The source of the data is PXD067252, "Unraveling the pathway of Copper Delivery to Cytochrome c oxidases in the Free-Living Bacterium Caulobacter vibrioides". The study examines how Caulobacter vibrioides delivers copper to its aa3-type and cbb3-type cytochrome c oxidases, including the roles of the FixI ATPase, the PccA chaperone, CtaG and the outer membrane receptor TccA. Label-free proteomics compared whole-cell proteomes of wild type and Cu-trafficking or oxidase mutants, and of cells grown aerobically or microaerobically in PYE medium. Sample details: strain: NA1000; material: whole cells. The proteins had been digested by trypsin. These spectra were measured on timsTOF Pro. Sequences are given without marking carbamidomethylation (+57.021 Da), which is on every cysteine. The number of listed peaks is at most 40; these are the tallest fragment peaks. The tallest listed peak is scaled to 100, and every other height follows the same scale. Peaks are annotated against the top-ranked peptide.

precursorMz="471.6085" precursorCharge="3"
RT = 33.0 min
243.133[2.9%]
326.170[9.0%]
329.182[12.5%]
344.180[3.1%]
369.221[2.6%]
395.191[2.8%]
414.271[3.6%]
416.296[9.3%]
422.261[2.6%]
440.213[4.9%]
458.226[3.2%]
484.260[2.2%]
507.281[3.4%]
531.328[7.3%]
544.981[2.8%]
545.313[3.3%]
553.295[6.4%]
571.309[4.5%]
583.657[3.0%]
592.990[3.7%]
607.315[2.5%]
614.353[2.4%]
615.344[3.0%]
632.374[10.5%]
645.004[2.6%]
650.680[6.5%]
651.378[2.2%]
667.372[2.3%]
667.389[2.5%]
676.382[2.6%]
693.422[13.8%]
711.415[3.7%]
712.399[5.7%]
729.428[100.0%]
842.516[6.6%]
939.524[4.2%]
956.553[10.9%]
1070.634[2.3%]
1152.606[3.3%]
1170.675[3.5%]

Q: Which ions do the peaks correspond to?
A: 243.133 (b2), 326.170 (b3-H2O), 329.182 (internal TIN), 344.180 (b3), 416.296 (y3), 458.226 (internal ETIN), 531.328 (y4), 553.295 (b5-H2O), 571.309 (b5), 614.353 (y5-H2O), 615.344 (y5-NH3), 632.374 (y5), 667.372 (b6-NH3), 711.415 (y6-H2O), 712.399 (y6-NH3), 729.428 (y6), 842.516 (y7), 939.524 (y8-NH3), 956.553 (y8), 1170.675 (y10)

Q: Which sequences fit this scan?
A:
  IETINIPTDKIR	very strong